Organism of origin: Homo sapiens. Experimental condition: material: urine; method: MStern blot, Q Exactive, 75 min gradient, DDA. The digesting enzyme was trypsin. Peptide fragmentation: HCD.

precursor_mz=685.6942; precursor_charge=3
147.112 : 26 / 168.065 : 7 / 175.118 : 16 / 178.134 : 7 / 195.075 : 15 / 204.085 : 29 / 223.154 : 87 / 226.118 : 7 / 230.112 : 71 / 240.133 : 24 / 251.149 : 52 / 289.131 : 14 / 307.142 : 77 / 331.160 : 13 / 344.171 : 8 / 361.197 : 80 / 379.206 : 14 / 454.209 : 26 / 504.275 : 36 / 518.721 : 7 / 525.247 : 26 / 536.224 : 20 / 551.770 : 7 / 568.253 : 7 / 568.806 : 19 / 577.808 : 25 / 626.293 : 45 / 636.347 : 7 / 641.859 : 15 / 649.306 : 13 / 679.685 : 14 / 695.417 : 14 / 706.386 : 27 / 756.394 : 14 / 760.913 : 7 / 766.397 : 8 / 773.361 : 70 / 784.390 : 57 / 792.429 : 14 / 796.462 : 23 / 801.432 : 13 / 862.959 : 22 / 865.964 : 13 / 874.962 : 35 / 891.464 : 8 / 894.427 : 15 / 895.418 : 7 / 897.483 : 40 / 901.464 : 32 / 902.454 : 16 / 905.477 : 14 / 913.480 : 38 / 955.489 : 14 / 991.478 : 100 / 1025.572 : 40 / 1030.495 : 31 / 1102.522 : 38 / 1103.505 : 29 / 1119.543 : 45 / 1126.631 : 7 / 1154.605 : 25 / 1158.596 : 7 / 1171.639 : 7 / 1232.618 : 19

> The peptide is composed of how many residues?
Peptide length = 17 residues.

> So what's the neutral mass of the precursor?
2054.061 Da, which is the difference m/z − 1.00728 multiplied by 3.

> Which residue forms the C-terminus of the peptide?
Lysine, i.e. K.

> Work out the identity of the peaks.
y1 +K	147.112
y2 +C[Carbamidomethyl]	307.142
y3 +F	454.209
y4 +A	525.247
y5 +T	626.293
y6 +F	773.361
y7 +K	901.464
y8 +E	1030.495
y9 +K	1158.596
y10++ +L	636.347
y14++	862.959
y15++ +T	913.480
b2 +TQ	230.112
b3 +T	331.160
b7	784.390
b8 +L	897.483
b9 +K	1025.572
b10 +E	1154.605
b10++	577.808
b11++ +K	641.859
b14++ +FTA	801.432
b15++ +F	874.962
y2-H2O	289.131
b10-H2O++	568.806
b12-H2O++	706.386
b14-H2O++	792.429
b15-H2O++	865.964
a7	756.394
precursor-H2O+++	679.685
internal-PRAELK	695.417

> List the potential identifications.
1. TQTPRAELKEKFTAFC[Carbamidomethyl]K (near certain)

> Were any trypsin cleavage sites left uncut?
3 left uncut: after R5, K9 and K11.

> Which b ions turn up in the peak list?
b2, b3, b7, b8, b9, b10, b11, b14 and b15.

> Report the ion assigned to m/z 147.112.
The ion y1 gives the peak at m/z 147.112; it corresponds to the last residue (K), charge 1+.